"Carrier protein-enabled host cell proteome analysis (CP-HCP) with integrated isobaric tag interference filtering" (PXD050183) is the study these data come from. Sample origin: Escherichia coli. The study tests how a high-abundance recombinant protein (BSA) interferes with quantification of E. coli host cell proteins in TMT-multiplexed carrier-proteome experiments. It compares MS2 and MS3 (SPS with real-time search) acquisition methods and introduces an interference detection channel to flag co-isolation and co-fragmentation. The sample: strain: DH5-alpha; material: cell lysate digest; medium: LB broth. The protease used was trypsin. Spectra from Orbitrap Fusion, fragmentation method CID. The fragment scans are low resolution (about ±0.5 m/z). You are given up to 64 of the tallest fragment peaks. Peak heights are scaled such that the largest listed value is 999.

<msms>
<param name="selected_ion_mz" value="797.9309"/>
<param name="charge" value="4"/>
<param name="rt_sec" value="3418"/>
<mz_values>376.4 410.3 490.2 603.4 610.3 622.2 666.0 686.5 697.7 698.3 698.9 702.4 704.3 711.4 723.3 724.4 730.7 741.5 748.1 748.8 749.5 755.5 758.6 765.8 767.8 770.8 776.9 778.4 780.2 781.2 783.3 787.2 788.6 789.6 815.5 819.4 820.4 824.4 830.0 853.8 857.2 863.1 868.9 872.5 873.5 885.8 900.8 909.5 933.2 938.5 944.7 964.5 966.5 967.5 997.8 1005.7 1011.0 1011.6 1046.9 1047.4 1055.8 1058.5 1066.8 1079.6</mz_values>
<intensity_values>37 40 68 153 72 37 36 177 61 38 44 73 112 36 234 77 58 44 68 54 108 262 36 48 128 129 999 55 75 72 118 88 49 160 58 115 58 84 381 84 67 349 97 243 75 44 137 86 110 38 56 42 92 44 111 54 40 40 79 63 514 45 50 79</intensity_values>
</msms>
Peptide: [+229.1629]-AMGGMAAFIPSK[+229.1629]DEEHNNQVLNK[+229.1629]
Estimated confidence: 99%
Error: +6.8 ppm | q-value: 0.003 | Source protein: Malate synthase A (aceB, P08997) | Precursor neutral mass: 3187.694 Da | Cleavage: one end was not made by the enzyme | Residues whose order the peaks leave open: A1-A7, P10-D13
Peak labels: y1 = 376.4, y2 = 490.2, y3 = 603.4, y4 = 702.4, y14^3 = 704.3, b18^3 = 787.2, b7 = 819.4, b7 M+1 = 820.4, b19^3 = 830.0, b20^3 = 863.1, b13^2 = 868.9, b21^3 or y20^3 = 900.8, b14^2 = 933.2, y6 = 944.7, b8 = 966.5, b8 M+1 = 967.5, b15^2 = 997.8, y14^2 = 1055.8, y7 = 1058.5, b9 = 1079.6